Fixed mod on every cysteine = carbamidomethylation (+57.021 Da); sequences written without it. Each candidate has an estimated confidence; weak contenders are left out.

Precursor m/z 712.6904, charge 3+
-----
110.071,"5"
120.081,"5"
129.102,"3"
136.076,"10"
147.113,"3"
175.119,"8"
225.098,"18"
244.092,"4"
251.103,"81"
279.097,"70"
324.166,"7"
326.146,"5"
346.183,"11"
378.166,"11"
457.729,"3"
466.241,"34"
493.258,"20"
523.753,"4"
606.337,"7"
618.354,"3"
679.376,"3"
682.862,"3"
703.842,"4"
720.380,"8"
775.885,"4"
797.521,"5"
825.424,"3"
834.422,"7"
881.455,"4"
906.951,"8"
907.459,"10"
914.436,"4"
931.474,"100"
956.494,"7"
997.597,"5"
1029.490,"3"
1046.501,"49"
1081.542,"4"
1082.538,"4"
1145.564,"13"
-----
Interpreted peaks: 175.12: y1 +R, 682.86: y11^2, 775.89: y13^2 +AD, 825.42: y14^2 +V, 906.95: y15^2 +Y, 956.49: y16^2 +V, 225.10: b2 +SH, 324.17: b3 +V, 110.07: Imm-H, 120.08: Imm-F, 136.08: Imm-Y, 907.46: y15^2 iso1
Best hit: SHVYVADLFDHNVHVLDR (0.80)

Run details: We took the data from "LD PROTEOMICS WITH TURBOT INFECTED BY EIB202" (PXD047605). The sample was obtained from Scophthalmus maximus. Peptides were produced with trypsin as the protease. For these measurements the instrument was Q Exactive HF and fragmentation was done by HCD.